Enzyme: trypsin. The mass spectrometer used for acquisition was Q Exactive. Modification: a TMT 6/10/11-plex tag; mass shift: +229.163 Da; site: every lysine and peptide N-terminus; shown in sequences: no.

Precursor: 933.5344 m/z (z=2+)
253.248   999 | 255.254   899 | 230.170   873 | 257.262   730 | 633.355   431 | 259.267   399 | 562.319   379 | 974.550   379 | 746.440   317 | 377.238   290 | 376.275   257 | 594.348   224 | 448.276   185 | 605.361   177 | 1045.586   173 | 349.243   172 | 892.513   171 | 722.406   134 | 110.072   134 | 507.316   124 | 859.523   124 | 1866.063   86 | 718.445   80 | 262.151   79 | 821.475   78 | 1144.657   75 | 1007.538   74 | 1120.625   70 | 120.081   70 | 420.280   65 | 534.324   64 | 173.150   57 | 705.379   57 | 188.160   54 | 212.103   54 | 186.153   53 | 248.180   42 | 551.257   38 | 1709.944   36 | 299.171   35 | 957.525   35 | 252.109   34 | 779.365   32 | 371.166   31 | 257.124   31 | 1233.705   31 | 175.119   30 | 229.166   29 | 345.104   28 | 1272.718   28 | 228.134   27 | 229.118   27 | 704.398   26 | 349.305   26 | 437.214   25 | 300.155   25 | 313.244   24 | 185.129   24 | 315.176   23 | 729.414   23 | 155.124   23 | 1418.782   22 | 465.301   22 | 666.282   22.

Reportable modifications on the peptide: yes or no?
No.

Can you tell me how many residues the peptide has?
Length: 13 residues.

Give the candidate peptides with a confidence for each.
FANALLDAVQSMK, probability 99%

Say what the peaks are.
120.081: immonium F
185.129: int(AL)
228.134: int(VQ)
229.118: int(LD)
230.170: whole tag
257.124: int(ANA)
299.171: int(NAL)
300.155: int(LDA)
349.243: a1
376.275: y1
377.238: b1
420.280: a2
448.276: b2
507.316: y2
534.324: a3
562.319: b3
594.348: y3
605.361: a4
633.355: b4
704.398: y4-H2O
705.379: y4-NH3
718.445: a5
722.406: y4
729.414: b5-NH3
746.440: b5
821.475: y5
859.523: b6
892.513: y6
957.525: b7-NH3
974.550: b7
1007.538: y7
1045.586: b8
1120.625: y8
1144.657: b9
1233.705: y9
1272.718: b10
1418.782: y11
1866.063: parent

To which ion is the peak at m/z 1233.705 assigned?
The ion at m/z 1233.705 is y9, corresponding to the last 9 residues (LLDAVQSMK), charge 1+.

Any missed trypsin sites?
No missed cleavages.

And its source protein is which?
Succinate-semialdehyde dehydrogenase (KIW84_010327, A0A9D4YJN2, Pisum sativum), residues 394 to 406.

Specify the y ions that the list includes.
y1, y2, y3, y4, y5, y6, y7, y8, y9 and y11.